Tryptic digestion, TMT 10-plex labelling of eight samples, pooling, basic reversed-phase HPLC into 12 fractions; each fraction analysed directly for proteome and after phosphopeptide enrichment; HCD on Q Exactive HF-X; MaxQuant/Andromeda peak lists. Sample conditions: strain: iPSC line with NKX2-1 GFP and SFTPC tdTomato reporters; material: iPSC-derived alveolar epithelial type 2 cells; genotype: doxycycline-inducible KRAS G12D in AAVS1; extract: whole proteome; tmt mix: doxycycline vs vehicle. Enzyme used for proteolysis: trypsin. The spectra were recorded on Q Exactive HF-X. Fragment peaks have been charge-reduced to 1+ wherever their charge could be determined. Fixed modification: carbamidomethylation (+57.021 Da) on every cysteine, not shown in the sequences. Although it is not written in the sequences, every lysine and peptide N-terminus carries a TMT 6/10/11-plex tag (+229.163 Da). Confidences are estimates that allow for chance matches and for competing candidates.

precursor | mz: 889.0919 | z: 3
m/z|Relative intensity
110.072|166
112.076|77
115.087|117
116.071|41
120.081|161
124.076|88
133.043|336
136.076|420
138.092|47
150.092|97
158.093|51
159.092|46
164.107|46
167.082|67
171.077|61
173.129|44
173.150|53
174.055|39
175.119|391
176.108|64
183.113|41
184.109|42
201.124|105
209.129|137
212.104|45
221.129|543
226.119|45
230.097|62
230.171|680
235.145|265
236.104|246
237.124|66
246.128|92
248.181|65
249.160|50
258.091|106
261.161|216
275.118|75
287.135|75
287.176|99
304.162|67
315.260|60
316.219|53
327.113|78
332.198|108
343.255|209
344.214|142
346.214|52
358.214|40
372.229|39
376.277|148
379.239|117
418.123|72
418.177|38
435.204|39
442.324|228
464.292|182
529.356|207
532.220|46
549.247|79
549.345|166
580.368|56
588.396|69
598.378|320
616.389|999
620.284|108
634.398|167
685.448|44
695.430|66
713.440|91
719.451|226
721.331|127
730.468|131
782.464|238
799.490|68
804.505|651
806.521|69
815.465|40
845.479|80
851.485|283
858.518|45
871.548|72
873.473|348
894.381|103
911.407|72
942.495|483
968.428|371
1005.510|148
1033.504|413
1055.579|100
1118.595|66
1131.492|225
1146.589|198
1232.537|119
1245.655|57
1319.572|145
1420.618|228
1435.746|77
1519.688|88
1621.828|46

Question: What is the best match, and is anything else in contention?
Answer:
- LVSSPCCIVTSTYGW(kyn)TANMER: 90%

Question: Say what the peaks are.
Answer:
mz,ion
175.119,y1 +R
304.162,y2 +E
435.204,y3 +M
549.247,y4 +N
620.284,y5 +A
721.331,y6 +T
911.407,y7 +W(kyn)
968.428,y8 +G
1131.492,y9 +Y
1232.537,y10 +T
1319.572,y11 +S
1420.618,y12 +T
1519.688,y13 +V
343.255,b1 +L
442.324,b2 +V
529.356,b3 +S
616.389,b4 +S
713.440,b5 +P
873.473,b6 +C
1033.504,b7 +C
1146.589,b8 +I
1245.655,b9 +V
158.093,y1-17
287.135,y2-17
418.177,y3-17
532.220,y4-17
894.381,y7-17
598.378,b4-18
695.430,b5-18
315.260,a1
588.396,a4
685.448,a5
845.479,a6
1005.510,a7
1118.595,a8
173.129,int(VT-28)
183.113,int(VT-18)
201.124,int(VT)
230.097,int(PC-28)
258.091,int(PC)
418.123,int(PCC)
133.043,imm(C(cam))
136.076,imm(Y)
159.092,imm(W)
230.171,tag ion

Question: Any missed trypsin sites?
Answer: None present.

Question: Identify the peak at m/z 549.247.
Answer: m/z 549.247 is due to y4, that is, the last 4 residues (NMER), charge 1+.

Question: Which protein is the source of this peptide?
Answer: Heat shock protein HSP 90-beta (HSP90AB1, P08238), residues 584 to 604.